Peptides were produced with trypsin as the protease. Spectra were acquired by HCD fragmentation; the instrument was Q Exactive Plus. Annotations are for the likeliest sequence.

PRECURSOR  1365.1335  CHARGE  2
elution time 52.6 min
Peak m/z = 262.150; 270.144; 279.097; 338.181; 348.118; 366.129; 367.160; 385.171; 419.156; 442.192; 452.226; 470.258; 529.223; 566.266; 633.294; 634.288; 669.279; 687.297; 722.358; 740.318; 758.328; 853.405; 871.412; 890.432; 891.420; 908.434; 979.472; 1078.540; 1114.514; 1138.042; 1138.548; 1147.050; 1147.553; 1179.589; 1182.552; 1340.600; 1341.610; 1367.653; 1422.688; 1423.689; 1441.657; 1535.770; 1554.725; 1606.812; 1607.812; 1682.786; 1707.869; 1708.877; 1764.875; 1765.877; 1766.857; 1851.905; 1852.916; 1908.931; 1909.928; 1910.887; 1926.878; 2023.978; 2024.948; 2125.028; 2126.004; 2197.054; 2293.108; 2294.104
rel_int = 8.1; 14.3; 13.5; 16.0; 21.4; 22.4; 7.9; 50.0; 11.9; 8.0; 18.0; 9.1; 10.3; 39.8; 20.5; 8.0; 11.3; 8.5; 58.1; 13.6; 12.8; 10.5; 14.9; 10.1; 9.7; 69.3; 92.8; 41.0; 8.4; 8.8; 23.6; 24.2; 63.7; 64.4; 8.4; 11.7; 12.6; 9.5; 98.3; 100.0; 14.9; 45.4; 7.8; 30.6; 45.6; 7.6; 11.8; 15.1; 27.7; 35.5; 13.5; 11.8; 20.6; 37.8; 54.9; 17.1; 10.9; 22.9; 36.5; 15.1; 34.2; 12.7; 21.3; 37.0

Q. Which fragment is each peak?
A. 1423.689: y11 13C; 1422.688: y11; 979.472: y7; 908.434: y6; 1179.589: y9; 1147.553: y21++ 13C; 722.358: y5; 1909.928: y17 13C; 385.171: internal PATD; 1607.812: y13 13C; 1535.770: y12; 1078.540: y8; 566.266: y4; 1908.931: y17; 2294.104: y21 13C; 1765.877: y15 13C; 1606.812: y13; 1764.875: y15; 1147.050: y21++; 1138.548: y21-NH3++; 366.129: b3; 348.118: b3-H2O; 2293.108: y21; 1852.916: y16 13C; 452.226: y3; 338.181: y2; 1708.877: y14 13C; 270.144: internal PAT; 279.097: b2; 419.156: b4-H2O; 1707.869: y14; 1851.905: y16; 529.223: internal PATDGS; 1138.042: y21-H2O++; 442.192: internal PATDG

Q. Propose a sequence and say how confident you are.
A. YDSAPATDGSGTALGWTVAWK[+27.9949]NNYR
Reliability: 0.90